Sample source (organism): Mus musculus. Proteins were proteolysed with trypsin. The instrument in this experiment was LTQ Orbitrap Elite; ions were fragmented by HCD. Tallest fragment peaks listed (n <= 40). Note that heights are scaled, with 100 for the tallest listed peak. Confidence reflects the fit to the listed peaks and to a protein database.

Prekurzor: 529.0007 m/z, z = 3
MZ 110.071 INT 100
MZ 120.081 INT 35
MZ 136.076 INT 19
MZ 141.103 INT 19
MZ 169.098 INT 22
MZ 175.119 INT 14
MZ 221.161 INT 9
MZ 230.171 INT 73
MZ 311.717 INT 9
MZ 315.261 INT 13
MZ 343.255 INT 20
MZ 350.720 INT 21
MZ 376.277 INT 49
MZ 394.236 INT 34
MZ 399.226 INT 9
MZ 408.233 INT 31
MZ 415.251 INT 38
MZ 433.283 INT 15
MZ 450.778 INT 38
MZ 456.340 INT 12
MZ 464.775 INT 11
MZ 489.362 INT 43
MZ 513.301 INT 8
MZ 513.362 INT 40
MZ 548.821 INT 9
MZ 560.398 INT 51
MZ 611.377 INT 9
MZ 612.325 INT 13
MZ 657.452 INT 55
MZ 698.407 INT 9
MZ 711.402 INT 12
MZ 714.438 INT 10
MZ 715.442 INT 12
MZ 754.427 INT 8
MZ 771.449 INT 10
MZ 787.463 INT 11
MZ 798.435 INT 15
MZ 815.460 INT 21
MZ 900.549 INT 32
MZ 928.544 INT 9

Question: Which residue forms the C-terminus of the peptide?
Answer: Lysine, i.e. K.

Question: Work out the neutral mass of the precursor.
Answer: (m/z − 1.00728) × 3 = 1583.980 Da.

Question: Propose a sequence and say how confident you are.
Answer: [TMT6plex]-ERGGVSLPALK[TMT6plex]
Estimated confidence: 98%

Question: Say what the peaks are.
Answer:
- 230.171: intact tag
- 376.277: y1
- 399.226: b6-H2O^2+
- 408.233: b6^2+
- 464.775: b7^2+
- 489.362: y2
- 513.301: b8^2+
- 548.821: b9^2+
- 560.398: y3
- 657.452: y4
- 711.402: b5-NH3
- 787.463: a6
- 798.435: b6-NH3
- 815.460: b6
- 900.549: a7
- 928.544: b7

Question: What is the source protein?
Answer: Histone H1.5 (H1-5, P43276), residues 53 to 63; the same sequence is also encoded elsewhere (other genes: 1).

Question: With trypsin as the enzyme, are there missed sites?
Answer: Yes; the enzyme missed 1, after R2.

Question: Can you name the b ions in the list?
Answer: b6, b7, b8 and b9.